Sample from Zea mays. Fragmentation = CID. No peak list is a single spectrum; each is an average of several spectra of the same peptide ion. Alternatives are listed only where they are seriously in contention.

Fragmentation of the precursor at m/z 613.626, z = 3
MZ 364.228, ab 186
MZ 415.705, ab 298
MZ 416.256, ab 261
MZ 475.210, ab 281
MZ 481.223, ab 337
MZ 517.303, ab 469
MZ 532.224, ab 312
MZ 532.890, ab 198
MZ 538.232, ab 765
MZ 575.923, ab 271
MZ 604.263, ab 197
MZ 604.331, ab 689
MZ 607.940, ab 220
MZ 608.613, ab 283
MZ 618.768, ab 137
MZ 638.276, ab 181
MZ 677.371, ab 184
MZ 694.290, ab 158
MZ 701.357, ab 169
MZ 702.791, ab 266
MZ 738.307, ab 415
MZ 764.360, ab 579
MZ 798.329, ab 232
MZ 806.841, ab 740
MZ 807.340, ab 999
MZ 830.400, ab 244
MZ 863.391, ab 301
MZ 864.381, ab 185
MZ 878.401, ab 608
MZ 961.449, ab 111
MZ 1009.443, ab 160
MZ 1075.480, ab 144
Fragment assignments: 416.256 y4; 517.303 y5; 604.331 y6; 764.360 y7; 878.401 y8; 1009.443 y9; 638.276 y11^2; 702.791 y12^2; 738.307 y13^2; 806.841 y14^2; 538.232 y14^3; 863.391 y15^2; 575.923 y15^3; 364.228 b3; 701.357 b6; 830.400 b7; 415.705 b7^2; 961.449 b8; 481.223 b8^2; 1075.480 b9; 694.290 y12-17^2; 798.329 y14-17^2; 607.940 prec-17^3; 807.340 y14^2+i
Putative peptide: ILHAEHEMNC[Carbamidomethyl]STAAVR (very strong)
Mods: carbamidomethylation on C10
Matched intensity: 83%
Stretches of unproven order: A13-R16